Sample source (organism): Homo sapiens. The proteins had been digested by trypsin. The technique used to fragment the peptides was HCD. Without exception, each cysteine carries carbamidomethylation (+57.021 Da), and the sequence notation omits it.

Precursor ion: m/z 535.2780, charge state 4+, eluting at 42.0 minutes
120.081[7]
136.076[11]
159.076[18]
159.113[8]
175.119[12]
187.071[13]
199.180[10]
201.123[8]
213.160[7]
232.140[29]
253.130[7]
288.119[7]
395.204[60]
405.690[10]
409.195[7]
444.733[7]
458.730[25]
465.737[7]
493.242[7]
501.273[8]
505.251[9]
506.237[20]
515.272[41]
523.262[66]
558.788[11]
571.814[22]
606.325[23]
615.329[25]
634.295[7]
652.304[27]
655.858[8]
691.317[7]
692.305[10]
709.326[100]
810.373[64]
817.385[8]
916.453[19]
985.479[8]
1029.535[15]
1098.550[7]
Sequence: FKHSSTEVLLSVTGEQYGR
Assignment confidence: secure, 99%
Modifications: none | Molecular formula: C94H148N26O31 | Matched intensity: 90% | Protein: Stromal cell-derived factor 2 (SDF2, Q99470) | Position in protein: 150-168 | Organism: Homo sapiens | Order not fixed by the main ion series: F1-E7
Fragment ions:
120.081[7] imm F
136.076[11] imm Y
159.076[18] internal TG
159.113[8] unassigned
175.119[12] y1
187.071[13] internal GE
199.180[10] unassigned
201.123[8] internal LS
213.160[7] internal VL
232.140[29] y2
253.130[7] unassigned
288.119[7] internal TGE
395.204[60] y3
405.690[10] y7^2
409.195[7] b7^2
444.733[7] unassigned
458.730[25] b8^2
465.737[7] unassigned
493.242[7] unassigned
501.273[8] unassigned
505.251[9] y4-H2O
506.237[20] y4-NH3
515.272[41] b9^2
523.262[66] y4
558.788[11] unassigned
571.814[22] b10^2
606.325[23] b11-H2O^2
615.329[25] b11^2
634.295[7] y5-H2O
652.304[27] y5
655.858[8] b12-H2O^2
691.317[7] y6-H2O
692.305[10] y6-NH3
709.326[100] y6
810.373[64] y7
817.385[8] b7
916.453[19] b8
985.479[8] unassigned
1029.535[15] b9
1098.550[7] unassigned